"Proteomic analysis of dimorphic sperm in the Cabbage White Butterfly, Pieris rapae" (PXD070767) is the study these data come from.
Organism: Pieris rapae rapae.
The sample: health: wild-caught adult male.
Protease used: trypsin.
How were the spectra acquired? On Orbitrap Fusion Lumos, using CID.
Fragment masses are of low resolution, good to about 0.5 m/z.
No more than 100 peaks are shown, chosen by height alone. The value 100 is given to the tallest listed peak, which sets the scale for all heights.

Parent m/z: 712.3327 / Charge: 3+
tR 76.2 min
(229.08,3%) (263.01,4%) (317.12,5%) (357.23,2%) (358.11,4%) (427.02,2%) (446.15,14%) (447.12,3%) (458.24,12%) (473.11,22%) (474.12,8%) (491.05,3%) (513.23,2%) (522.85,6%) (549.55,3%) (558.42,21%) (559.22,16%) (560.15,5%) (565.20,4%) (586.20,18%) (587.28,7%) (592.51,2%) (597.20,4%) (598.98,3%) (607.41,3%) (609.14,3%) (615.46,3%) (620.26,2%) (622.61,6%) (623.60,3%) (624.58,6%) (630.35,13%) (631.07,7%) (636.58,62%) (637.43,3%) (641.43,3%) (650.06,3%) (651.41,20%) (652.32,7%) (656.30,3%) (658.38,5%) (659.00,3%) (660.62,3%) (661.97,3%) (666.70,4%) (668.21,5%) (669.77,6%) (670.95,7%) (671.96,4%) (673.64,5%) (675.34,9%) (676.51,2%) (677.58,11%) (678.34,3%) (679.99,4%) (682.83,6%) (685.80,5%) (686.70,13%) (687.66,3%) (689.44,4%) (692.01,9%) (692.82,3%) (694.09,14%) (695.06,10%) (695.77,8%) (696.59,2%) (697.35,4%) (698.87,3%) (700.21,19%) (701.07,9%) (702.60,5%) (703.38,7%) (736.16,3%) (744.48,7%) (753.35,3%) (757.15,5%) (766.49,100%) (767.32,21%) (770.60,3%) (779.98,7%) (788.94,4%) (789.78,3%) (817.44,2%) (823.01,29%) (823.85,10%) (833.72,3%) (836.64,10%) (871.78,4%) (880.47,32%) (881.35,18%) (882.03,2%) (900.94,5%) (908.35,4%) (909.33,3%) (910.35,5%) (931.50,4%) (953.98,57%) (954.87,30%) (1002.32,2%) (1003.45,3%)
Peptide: EVFDLDDGEAEREALEAAR
Confidence in the match: 99%
Close rivals: none found
Chemical formula: C89H139N25O36
Calculated monoisotopic mass: 2133.9815 Da
Error: -2.4 ppm
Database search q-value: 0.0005
Measured neutral mass: 2133.976 Da
Ion assignments:
317.12,y3 +AAR
446.15,y4 +E
630.35,y6 +AL
458.24,y8 2+ +RE
558.42,y10 2+ +AE
651.41,y12 2+ +GE
766.49,y14 2+ +DD
823.01,y15 2+ +L
880.47,y16 2+ +D
953.98,y17 2+ +F
636.58,y17 3+
491.05,b4
586.20,b5-H2O
473.11,b4-H2O or y13 3+
447.12,y4 isotope
587.28,b5-H2O isotope